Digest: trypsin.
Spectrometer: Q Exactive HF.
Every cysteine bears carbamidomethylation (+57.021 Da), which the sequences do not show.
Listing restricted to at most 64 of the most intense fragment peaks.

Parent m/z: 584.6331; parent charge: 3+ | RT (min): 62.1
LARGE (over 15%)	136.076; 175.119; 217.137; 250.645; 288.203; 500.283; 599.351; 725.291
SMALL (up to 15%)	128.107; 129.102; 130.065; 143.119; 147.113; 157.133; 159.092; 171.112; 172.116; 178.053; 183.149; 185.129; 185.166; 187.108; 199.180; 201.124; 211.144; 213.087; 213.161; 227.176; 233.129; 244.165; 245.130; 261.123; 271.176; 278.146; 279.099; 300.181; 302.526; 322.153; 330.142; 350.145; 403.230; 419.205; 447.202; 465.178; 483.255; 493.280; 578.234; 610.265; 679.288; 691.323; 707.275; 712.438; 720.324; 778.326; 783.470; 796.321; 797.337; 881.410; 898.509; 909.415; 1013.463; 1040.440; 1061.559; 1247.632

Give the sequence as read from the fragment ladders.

Precursor record: m/z 584.6331 | charge 3+ | neutral mass 1750.877 Da.

y ladder, read from the C-terminal end, beginning with water plus a proton (19.018):
y1 175.119: +156.101 = R
y2 288.203: +113.084 = L/I
y3 403.230: +115.027 = D
y4 500.283: +97.053 = P
y5 599.351: +99.068 = V
y6 712.438: +113.087 = L/I
y7 783.470: +71.032 = A
y8 898.509: +115.039 = D
y9 1061.559: +163.050 = Y
y10 1247.632: +186.073 = W
The whole peptide (MH+) lies 504.25 above the last y ion, matching a gap (residues unknown)

b series, reading in from the N-terminus, initial value a proton (1.007):
b2 245.130: +244.123 = a gap that fits F + P, or L/I + M (order open)
b ion 691.323: +446.193 = a gap (residues unknown)
b ion 1040.440: +349.117 = a gap (residues unknown)

From b 245.130, y 1247.632 and the neutral mass: 260.13 = a gap that fits L/I + M(+15.99), or P + Y (order open)

Combined: [244.123 Da][260.13 Da]WYDALVPDLR. These steps give only the mass of each gap. Any L could be I.

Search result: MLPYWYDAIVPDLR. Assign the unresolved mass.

ML weighs 244.125, for the gap of 244.123.
PY weighs 260.116, for the gap of 260.13.
Whole peptide: calculated 1750.875 Da, measured 1750.877.

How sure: confident, 99%
Peak labels:
- 288.203: y2
- 500.283: y4
- 217.137: a2
- 599.351: y5
- 250.645: y4 2+
- 136.076: Y immonium
- 175.119: y1
- 725.291: internal PYWYD
- 447.202: internal PYW
- 712.438: y6
- 261.123: internal PY
- 898.509: y8
- 245.130: b2
- 233.129: internal PY-CO
- 783.470: y7
- 159.092: W immonium
- 185.166: internal IV-CO
- 610.265: internal PYWY
- 483.255: y4-NH3
- 691.323: b5
- 185.129: internal AI
- 1061.559: y9
- 403.230: y3
- 279.099: internal YD
- 1040.440: b8
- 157.133: internal AI-CO
- 211.144: internal LP
- 300.181: y5 2+
- 271.176: y2-NH3
- 213.161: internal IV
- 213.087: internal PD
- 465.178: internal WYD
- 183.149: internal LP-CO
- 1247.632: y10